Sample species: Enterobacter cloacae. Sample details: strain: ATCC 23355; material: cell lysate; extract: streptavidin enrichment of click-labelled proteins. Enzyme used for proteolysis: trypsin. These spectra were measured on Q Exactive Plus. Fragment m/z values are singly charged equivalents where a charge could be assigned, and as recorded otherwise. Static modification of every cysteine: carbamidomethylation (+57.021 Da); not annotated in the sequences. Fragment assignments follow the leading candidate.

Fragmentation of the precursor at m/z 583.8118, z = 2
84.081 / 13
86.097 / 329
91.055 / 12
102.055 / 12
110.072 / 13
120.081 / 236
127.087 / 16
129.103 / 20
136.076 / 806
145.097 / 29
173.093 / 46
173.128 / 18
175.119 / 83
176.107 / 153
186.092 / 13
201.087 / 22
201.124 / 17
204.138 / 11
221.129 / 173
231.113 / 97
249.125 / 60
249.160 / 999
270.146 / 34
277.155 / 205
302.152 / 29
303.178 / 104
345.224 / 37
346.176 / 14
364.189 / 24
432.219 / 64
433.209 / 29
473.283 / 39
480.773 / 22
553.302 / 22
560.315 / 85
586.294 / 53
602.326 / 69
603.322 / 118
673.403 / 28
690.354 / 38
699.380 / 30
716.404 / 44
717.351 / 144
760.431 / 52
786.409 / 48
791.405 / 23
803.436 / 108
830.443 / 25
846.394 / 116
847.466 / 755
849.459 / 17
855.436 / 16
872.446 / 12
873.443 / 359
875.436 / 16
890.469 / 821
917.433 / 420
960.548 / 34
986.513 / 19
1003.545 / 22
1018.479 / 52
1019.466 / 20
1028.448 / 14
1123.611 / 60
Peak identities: y1 +R at 175.119, y2 +Q at 303.178, y3 +E at 432.219, y4 +K(+43.01) at 603.322, y5 +L at 716.404, y6 +S at 803.436, y7 +S at 890.469, y8 +I at 1003.545, b2 +YI at 277.155, b3 +S at 364.189, y4-NH3 at 586.294, y5-NH3 at 699.380, y6-NH3 at 786.409, y7-NH3 at 873.443, b3-H2O at 346.176, b4-H2O at 433.209, a2 at 249.160, IS-CO internal at 173.128, IS internal at 201.124, immonium L/I at 86.097, immonium E at 102.055, immonium Y at 136.076
Proposed sequence: YISSLK(+43.01)EQR [probable]
Modifications: carbamylation on K6; Theoretical neutral mass: 1165.6091 Da; Mass error: -0.1 ppm; Matched intensity: 58%; Observed mass: 1165.609 Da; Residues the ladder does not order: none